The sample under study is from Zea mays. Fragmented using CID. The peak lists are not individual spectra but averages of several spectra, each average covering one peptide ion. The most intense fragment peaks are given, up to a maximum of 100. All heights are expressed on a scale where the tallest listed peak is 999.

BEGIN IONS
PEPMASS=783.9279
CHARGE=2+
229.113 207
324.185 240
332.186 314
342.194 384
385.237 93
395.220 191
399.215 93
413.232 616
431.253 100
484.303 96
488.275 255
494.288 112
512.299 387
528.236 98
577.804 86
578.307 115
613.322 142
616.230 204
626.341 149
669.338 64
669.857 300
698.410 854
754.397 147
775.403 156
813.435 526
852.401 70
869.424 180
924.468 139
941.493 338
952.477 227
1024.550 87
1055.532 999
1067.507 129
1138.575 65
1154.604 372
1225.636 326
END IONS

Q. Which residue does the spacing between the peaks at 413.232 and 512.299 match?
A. The gap is 99.067, which matches valine (V), residue mass 99.068.

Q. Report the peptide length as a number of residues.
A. The peptide has 15 residues.

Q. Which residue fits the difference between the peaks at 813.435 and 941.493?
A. A gap of 128.058 fits glutamine (Q), residue mass 128.059.

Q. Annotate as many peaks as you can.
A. 332.186 = y3 +QGK; 431.253 = y4 +V; 488.275 = y5 +G; 698.410 = y7 +PL; 813.435 = y8 +D; 941.493 = y9 +Q; 1055.532 = y10 +N; 1154.604 = y11 +V; 577.804 = y11++; 1225.636 = y12 +A; 613.322 = y12++; 669.857 = y13++ +I; 229.113 = b2 +EV; 342.194 = b3 +I; 413.232 = b4 +A; 512.299 = b5 +V; 626.341 = b6 +N; 754.397 = b7 +Q; 869.424 = b8 +D; 924.468 = y9-NH3; 324.185 = b3-H2O; 395.220 = b4-H2O; 494.288 = b5-H2O; 852.401 = b8-NH3; 385.237 = a4; 484.303 = a5; 775.403 = p-NH3++; 578.307 = y11++ M+1

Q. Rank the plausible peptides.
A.
1) EVIAVNQDPLGVQGK [0.99]

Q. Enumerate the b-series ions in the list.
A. b2, b3, b4, b5, b6, b7 and b8.

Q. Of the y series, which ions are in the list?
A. y3, y4, y5, y7, y8, y9, y10, y11, y12 and y13.

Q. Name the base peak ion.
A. m/z: 1055.532 | Ion: y10 | Description: the last 10 residues (NQDPLGVQGK), charge 1+

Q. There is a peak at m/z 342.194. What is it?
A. m/z 342.194 is due to b3, that is, the first 3 residues (EVI), charge 1+.